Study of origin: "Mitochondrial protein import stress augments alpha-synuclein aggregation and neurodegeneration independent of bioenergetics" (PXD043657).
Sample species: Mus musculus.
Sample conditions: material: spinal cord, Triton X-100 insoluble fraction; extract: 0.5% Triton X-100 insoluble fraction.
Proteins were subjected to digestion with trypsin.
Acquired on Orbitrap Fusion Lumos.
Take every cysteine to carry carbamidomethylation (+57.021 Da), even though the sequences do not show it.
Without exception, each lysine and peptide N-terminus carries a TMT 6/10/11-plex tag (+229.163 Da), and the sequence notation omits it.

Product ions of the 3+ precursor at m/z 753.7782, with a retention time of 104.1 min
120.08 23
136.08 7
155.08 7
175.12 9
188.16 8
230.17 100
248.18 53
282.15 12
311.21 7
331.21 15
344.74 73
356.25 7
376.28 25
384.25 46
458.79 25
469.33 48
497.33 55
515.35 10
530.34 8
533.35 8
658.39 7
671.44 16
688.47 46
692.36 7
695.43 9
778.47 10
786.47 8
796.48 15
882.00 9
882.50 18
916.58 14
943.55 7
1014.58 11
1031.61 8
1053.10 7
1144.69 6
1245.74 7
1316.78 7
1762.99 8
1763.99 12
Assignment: PGLPTTFATLDIDGVRK (secure)
PTMs: only the fixed ones
Chemical formula: C97[13C]8H173N23[15N]2O29
Calculated monoisotopic mass: 2258.3040 Da
Explained intensity: 80%
Cleavages seen: 11 of 16
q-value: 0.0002
Protein match: Gephyrin (Gphn, Q8BUV3)
Taxon: Mus musculus
Residues the ladder does not order: P1-G2, P4-T5, I12-D13, G14-R16
Identified fragments: 120.08 is Imm-F | 230.17 is whole tag | 344.74 is y4^2+ | 356.25 is a2 | 376.28 is y1 | 384.25 is b2 | 458.79 is y6^2+ | 469.33 is a3 | 497.33 is b3 | 515.35 is y2-NH3 | 671.44 is y4-NH3 | 688.47 is y4 | 695.43 is b5 | 778.47 is b6-H2O | 786.47 is y5-NH3 | 796.48 is b6 | 882.00 is y14^2+ | 882.50 is y14^2+ 13C | 916.58 is y6 | 943.55 is b7 | 1014.58 is b8 | 1031.61 is y7 | 1144.69 is y8 | 1245.74 is y9 | 1316.78 is y10 | 1762.99 is y14 | 1763.99 is y14 13C